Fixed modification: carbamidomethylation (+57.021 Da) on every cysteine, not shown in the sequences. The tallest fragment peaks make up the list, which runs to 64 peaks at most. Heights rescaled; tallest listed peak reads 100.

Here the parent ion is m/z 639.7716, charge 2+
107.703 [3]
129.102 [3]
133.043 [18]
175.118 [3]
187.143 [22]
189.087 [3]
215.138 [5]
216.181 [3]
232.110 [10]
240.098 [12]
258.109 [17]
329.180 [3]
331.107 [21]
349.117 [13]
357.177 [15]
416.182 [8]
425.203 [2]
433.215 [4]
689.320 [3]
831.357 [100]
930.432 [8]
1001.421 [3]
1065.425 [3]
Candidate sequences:
#1 STCVPADDNSGR (prob. 90%)
Precursor mass error: -1.5 ppm
Intensity explained: 63%
Bonds covered: 5 of 11
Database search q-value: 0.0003
Species: Nasonia vitripennis
Measured neutral mass: 1277.529 Da
Order not shown by the fragments: S1-T2, P5-D8, N9-G11
Fragment ions:
- immonium C(cam), 133.04
- y1, 175.12
- b2, 189.09
- b3-H2O, 331.11
- b3, 349.12
- y8++, 416.18
- y4, 433.22
- y8, 831.36
- y9, 930.43

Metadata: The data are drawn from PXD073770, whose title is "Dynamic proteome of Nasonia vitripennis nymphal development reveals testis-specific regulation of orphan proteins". Sample from Nasonia vitripennis. Peptides were produced with trypsin as the protease. Acquisition was done on Q Exactive HF.